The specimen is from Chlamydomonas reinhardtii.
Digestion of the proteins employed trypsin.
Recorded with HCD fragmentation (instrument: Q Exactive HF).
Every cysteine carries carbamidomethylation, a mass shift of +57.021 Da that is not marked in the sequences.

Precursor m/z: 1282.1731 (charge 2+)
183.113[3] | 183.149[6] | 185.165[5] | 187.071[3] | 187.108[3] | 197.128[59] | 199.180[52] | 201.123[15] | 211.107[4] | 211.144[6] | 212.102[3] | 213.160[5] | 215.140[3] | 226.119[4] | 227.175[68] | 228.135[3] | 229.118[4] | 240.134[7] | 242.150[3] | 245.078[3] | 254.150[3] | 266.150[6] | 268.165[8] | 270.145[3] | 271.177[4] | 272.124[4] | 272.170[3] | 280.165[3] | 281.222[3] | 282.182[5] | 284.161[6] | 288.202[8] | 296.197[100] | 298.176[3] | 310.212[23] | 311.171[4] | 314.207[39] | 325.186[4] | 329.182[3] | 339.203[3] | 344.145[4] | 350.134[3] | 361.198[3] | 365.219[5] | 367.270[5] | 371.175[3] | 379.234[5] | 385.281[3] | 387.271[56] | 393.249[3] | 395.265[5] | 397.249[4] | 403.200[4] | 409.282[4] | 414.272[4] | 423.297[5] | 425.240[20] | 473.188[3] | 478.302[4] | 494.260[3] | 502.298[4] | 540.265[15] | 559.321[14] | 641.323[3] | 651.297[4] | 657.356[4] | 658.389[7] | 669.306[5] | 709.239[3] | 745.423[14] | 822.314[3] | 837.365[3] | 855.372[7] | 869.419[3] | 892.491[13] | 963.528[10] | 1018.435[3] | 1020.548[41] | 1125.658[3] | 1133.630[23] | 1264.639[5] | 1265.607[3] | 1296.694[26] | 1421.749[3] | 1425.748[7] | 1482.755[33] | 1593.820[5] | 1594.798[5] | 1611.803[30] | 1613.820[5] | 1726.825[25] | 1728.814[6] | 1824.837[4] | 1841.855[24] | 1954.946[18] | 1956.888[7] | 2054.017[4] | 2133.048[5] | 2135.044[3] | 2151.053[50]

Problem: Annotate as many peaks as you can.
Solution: y2 +LR = 288.202, y3 +V = 387.271, y4 +D = 502.298, y5 +G = 559.321, y6 +V = 658.389, y7 +S = 745.423, y8 +F = 892.491, y9 +A = 963.528, y10 +G = 1020.548, y11 +L = 1133.630, y12 +Y = 1296.694, y13 +E = 1425.748, y14 +G = 1482.755, y15 +E = 1611.803, y16 +D = 1726.825, y17 +D = 1841.855, y18 +L = 1954.946, y19 +V = 2054.017, y20 +P = 2151.053, b2 +IL = 227.175, b3 +S = 314.207, y2-NH3 = 271.177, y17-NH3 = 1824.837, y20-H2O = 2133.048, b3-H2O = 296.197, b4-H2O = 395.265, a2 = 199.180, int(LS-H2O) = 183.113, int(VL-CO) = 185.165, int(EG) = 187.071, int(SV) = 187.108, int(VP) = 197.128, int(LS) = 201.123, int(VL) = 213.160, int(LD) = 229.118, int(LGA) = 242.150, int(DE) = 245.078, int(SVP-H2O) = 266.150, int(VGD) = 272.124, int(SVP) = 284.161, int(PVL) = 310.212, int(LDD) = 344.145, int(GEY) = 350.134, int(VPVL) = 409.282, int(PVLD) = 425.240, int(LDDE) = 473.188, int(PVLDD) = 540.265, int(PVLDDE) = 669.306

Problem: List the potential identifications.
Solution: ILSVPVLDDEGEYLGAFSVGDVLR (99%)

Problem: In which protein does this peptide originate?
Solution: CBS domain-containing protein (CHLRE_12g528000v5, A8J5B8), residues 52 to 75 (shared; other genes: 1).